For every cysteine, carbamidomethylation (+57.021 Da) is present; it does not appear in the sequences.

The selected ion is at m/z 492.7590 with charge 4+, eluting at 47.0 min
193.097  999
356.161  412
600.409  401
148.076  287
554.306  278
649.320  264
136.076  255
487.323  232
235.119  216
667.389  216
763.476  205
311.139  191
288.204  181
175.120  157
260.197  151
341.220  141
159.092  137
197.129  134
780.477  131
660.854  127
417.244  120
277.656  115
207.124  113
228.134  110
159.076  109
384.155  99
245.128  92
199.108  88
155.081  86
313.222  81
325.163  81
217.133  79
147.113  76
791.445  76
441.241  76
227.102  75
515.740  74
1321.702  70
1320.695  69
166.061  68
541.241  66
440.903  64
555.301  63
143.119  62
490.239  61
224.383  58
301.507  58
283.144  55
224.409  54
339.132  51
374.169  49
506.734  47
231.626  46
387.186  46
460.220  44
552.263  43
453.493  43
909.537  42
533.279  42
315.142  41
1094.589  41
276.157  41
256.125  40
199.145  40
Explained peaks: 175.12 [y1 +R], 288.20 [y2 +L], 417.24 [y3 +E], 554.31 [y4 +H], 277.66 [y4^2+], 667.39 [y5 +L], 780.48 [y6 +I], 1094.59 [y8 +WQ], 1320.70 [y10 +PE], 660.85 [y10^2+], 440.90 [y10^3+], 159.08 [b2 +SA], 256.13 [b3 +P], 228.13 [a3], 490.24 [int. PGTPH], 541.24 [int. PEWQ], 159.09 [imm(W)], 441.24 [y10^3+ isotope], 1321.70 [y10 isotope]
Best match: SAPGTPHPEWQILHELR 99%
PTMs: none
Formula: C89H134N26O25
Calculated monoisotopic mass: 1967.0013 Da
Error: +2.8 ppm
Explained intensity: 27%
Bonds covered: 10 of 16
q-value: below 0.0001
Protein: SUKH-4 family immunity protein (OGH68_14425, A0ABY6I9A0)
Location: 631-647
Species: Streptomyces peucetius
Neutral mass: 1967.007 Da
Stretches of unproven order: S1-A2, G4-H7, P8-E9, W10-Q11

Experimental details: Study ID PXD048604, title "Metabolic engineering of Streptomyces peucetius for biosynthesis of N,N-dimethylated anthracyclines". Taxon: Streptomyces peucetius subsp. caesius. Protein cleavage by trypsin. Fragmentation was carried out by HCD, with Q Exactive HF as the instrument.